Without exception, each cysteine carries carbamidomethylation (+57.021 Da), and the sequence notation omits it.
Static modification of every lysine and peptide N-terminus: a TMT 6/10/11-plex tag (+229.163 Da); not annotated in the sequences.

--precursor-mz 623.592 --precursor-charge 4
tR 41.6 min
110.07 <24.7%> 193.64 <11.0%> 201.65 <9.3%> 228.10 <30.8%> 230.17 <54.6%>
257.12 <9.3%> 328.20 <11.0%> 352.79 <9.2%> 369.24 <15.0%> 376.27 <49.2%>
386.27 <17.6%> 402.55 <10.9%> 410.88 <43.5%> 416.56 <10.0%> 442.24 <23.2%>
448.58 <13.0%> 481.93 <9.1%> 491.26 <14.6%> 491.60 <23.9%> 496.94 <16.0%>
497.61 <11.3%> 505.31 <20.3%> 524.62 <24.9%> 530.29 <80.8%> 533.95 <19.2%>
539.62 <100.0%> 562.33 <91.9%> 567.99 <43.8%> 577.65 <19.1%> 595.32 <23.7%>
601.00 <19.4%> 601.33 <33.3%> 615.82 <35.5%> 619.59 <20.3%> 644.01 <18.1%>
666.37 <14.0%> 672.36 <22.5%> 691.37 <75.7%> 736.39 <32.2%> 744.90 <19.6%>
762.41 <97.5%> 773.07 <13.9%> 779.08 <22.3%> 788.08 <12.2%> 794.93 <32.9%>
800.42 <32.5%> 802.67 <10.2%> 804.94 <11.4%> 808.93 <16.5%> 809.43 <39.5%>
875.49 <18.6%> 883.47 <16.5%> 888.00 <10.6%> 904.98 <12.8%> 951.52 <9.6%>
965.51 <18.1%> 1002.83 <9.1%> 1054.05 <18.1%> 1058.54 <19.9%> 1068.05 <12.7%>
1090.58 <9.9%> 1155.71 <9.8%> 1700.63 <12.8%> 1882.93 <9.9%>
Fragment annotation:
  110.07 immonium H
  193.64 b1^2
  230.17 intact tag
  257.12 internal QQ
  376.27 y1
  386.27 b1
  416.56 b9^3
  442.24 b6^2
  496.94 b11^3
  505.31 y2
  539.62 b12^3
  562.33 y3
  601.00 b14^3
  601.33 b14^3+i
  615.82 b9-17^2
  644.01 b15^3
  666.37 b4-17
  672.36 b10-17^2
  691.37 y4
  736.39 b11-17^2
  744.90 b11^2
  762.41 y5
  800.42 b12-17^2
  804.94 y12^2
  808.93 b12^2
  875.49 y6
  883.47 b6
  904.98 y14^2
  965.51 b15^2
  1058.54 b17^2
Leading candidate: RPAEAEAHRIQQIAEGEK
Match confidence: confident
Calculated mass: 2490.3709 Da | Matched intensity: 59% | Protein match: Flotillin-2 (Flot2, Q60634) | Position in protein: 288-305

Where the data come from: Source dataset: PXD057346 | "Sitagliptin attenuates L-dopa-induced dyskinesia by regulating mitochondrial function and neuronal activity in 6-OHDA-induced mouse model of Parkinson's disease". The origin of the sample is Mus musculus. Experimental condition: run type: fraction series; material: striatum; mixed conditions: vehicle + L-dopa and sitagliptin + L-dopa; fraction: fraction 11. Digestion was done with trypsin. Peptides were fragmented with HCD and the spectra were recorded on Orbitrap Exploris 240.